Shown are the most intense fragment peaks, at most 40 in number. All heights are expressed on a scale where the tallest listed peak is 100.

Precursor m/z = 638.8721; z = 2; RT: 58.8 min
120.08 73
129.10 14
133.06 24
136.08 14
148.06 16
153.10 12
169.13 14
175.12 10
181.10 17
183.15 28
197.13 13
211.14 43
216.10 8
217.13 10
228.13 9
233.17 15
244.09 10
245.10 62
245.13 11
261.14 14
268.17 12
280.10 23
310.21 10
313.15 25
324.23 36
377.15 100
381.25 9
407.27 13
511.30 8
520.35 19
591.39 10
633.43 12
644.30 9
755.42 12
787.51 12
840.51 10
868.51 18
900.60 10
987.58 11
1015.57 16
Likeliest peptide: IPVPILPGLPM(+15.99)N (confidence 0.99)
Chemical formula: C60H101N13O15S; Theoretical neutral mass: 1275.7261 Da; Intensity explained: 51%; Bonds covered: 9 of 11; Source protein: Electron transfer flavoprotein-ubiquinone oxidoreductase, mitochondrial (Etfdh, Q921G7); Organism: Mus musculus
Fragment assignments:
- 133.06: y1
- 280.10: y2
- 377.15: y3
- 644.30: y6
- 211.14: b2
- 310.21: b3
- 407.27: b4
- 520.35: b5
- 633.43: b6
- 787.51: b8
- 900.60: b9
- 216.10: y2-CH4SO
- 313.15: y3-CH4SO
- 183.15: a2
- 268.17: int. LPG
- 324.23: int. PIL
- 381.25: int. ILPG
- 591.39: int. PILPGL

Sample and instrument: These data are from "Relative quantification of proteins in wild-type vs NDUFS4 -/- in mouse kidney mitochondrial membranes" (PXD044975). Sample: Mus musculus. Sample details: material: kidney mitochondrial membranes; genotype: wild type; health: healthy; time: age 4-5 weeks. Digestion of the proteins employed trypsin. Instrument: Q Exactive HF; fragmentation: HCD.